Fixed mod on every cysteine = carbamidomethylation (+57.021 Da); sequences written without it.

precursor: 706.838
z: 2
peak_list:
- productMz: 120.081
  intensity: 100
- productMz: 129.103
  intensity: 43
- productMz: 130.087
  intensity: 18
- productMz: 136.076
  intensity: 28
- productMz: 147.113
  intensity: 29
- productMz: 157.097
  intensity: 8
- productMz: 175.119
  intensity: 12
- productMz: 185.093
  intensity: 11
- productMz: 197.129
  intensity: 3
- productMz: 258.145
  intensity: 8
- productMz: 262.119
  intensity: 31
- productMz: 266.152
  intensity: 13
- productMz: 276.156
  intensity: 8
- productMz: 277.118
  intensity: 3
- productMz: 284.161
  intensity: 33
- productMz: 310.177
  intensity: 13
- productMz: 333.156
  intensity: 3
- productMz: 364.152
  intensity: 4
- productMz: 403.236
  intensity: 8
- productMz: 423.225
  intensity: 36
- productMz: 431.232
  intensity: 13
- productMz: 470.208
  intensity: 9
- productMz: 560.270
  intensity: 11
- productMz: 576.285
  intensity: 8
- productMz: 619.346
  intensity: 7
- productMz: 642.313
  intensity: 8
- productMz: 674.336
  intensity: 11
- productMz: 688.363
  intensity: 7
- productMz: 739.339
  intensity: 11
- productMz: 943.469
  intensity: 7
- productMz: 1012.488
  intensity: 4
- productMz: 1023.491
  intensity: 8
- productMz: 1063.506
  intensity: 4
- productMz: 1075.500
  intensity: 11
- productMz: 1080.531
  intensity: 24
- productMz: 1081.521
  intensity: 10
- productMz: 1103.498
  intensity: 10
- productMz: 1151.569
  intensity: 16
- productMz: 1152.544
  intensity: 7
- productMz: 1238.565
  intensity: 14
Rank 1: GGFAGGARPATCYK
Assignment confidence: firm, 99%
Modified residues: only the fixed ones; Calculated mass: 1411.6667 Da; Intensity explained: 61%; Bond coverage: 7 of 13; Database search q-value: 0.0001; Measured neutral mass: 1411.661 Da; Stretches of unproven order: G1-F3, G6-R8, P9-T11
What each peak is:
120.081 → F immonium
129.103 → y1-18
262.119 → b3
147.113 → y1
136.076 → Y immonium
1080.531 → y10
130.087 → y1-17
1151.569 → y11
310.177 → y2
674.336 → b8
739.339 → y6
1103.498 → b12
470.208 → y3
1023.491 → y9
576.285 → y11^2
943.469 → b11
1063.506 → y10-17
333.156 → b4

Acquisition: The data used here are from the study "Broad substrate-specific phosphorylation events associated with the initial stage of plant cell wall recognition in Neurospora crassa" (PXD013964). The biological material was derived from Neurospora crassa. Experimental condition: strain: FGSC 2489; genotype: wild type; medium: Vogel's salts, pre-grown on 2% sucrose; treatment: D-xylose; dose: 2 mM; time: 2 minute. Digest: trypsin. Recorded on Q Exactive.